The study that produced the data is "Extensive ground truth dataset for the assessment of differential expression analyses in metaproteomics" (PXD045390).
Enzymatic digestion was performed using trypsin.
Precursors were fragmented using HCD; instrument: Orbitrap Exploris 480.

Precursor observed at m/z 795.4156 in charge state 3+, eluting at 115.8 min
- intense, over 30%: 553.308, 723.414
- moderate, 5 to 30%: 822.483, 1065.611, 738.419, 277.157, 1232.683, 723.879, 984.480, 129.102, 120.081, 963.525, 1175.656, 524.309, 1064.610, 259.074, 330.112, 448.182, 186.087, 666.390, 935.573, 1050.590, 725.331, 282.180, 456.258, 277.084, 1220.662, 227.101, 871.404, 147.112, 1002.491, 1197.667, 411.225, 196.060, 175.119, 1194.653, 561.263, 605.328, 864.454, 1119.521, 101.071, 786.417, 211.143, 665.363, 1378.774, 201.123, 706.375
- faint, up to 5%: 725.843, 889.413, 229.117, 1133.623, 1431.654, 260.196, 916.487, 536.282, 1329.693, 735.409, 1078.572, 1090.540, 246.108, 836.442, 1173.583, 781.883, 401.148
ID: EM[Oxidation]AADNKLLGQFDLVGLPPSPR
Chance of being right: 0.99
Mods: oxidation on M2; Formula: C105H170N28O33S; Calculated monoisotopic mass: 2383.2206 Da; Matched intensity: 61%; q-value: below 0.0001; Measured neutral mass: 2383.225 Da
Fragment ions: 101.071 [Imm-Q]; 120.081 [Imm-F]; 175.119 [y1]; 186.087 [int. GQ]; 201.123 [int. DL-CO]; 211.143 [int. LP]; 229.117 [int. DL]; 259.074 [b2-H2O]; 277.084 [b2]; 277.157 [y5 2+]; 330.112 [b3-H2O]; 401.148 [b4-H2O]; 448.182 [int. GQFD]; 456.258 [y4]; 536.282 [y5-NH3]; 553.308 [y5]; 666.390 [y6]; 706.375 [y7-NH3]; 723.414 [y7]; 725.331 [b13 2+]; 781.883 [b14 2+]; 822.483 [y8]; 871.404 [b8-H2O]; 889.413 [b8]; 935.573 [y9]; 984.480 [b9-H2O]; 1002.491 [b9]; 1050.590 [y10]; 1197.667 [y11]; 1431.654 [b13-H2O]